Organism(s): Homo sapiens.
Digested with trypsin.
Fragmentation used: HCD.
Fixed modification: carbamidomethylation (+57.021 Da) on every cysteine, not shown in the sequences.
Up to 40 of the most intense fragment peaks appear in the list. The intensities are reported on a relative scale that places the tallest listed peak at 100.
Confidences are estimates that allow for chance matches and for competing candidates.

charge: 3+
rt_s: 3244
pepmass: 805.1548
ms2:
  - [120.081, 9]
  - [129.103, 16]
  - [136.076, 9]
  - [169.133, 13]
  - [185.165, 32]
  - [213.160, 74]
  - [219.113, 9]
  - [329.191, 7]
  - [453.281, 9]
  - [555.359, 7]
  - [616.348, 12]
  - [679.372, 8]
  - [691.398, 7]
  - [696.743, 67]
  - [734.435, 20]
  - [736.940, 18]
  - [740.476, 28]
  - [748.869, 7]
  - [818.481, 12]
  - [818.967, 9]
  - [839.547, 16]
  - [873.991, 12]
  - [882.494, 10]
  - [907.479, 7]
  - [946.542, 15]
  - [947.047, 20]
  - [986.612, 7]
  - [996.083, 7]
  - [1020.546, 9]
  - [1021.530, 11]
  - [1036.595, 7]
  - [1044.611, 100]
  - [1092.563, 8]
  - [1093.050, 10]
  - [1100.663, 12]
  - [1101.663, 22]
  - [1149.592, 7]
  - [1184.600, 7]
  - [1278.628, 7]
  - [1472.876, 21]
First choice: VLIPVKQYPKFNFVGKLLGPR 99%
Modified residues: none
Intensity explained: 76%
Precursor neutral mass: 2412.443 Da
Peak assignments:
  120.081 Imm-F
  136.076 Imm-Y
  185.165 a2
  213.160 b2
  329.191 y3
  453.281 int PVKQ
  555.359 y5
  616.348 int PVKQY
  696.743 y18^3
  734.435 y19^3
  736.940 y13^2
  740.476 y7
  818.481 y14^2
  839.547 y8
  873.991 y15-NH3^2
  882.494 y15^2
  946.542 y16^2
  947.047 y16^2 13C
  986.612 y9
  996.083 y17^2
  1044.611 y18^2
  1100.663 y10
  1472.876 y13